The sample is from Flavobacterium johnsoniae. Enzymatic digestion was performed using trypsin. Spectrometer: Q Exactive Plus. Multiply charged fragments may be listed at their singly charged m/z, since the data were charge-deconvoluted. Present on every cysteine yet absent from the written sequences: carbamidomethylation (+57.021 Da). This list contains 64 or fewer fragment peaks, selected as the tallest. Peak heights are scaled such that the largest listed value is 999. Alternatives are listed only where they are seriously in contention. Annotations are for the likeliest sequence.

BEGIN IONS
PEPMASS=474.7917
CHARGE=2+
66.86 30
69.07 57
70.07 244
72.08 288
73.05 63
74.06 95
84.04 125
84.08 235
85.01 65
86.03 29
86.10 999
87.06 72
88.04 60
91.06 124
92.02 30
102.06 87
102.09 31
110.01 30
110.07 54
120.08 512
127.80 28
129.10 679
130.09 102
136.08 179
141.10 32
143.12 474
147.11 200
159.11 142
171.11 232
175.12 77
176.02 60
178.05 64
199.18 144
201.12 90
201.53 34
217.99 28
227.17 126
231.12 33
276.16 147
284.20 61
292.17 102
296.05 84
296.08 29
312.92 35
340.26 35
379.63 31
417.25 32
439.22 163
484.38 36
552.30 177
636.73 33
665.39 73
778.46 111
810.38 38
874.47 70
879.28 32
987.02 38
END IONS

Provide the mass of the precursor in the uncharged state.
It is 947.569 Da, since (m/z − 1.00728) × 2 gives that value.

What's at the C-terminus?
It is glutamate (E).

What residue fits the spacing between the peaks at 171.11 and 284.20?
The gap equals 113.09 and corresponds to leucine or isoleucine (L/I), which has a residue mass of 113.08.

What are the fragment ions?
72.08 [imm(V)] | 84.04 [imm(E-H2O)] | 84.08 [imm(K-NH3)] | 86.10 [imm(L/I)] | 102.06 [imm(E)] | 136.08 [imm(Y)] | 143.12 [a2] | 171.11 [b2] | 276.16 [y2] | 284.20 [b3] | 340.26 [int. IIL] | 439.22 [y3] | 552.30 [y4] | 665.39 [y5] | 778.46 [y6]

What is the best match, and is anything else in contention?
AVIILYKE - 99%

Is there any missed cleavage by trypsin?
After K7; 1 in total.

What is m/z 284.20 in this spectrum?
m/z 284.20 is assigned as b3, that is, the first 3 residues (AVI), charge 1+.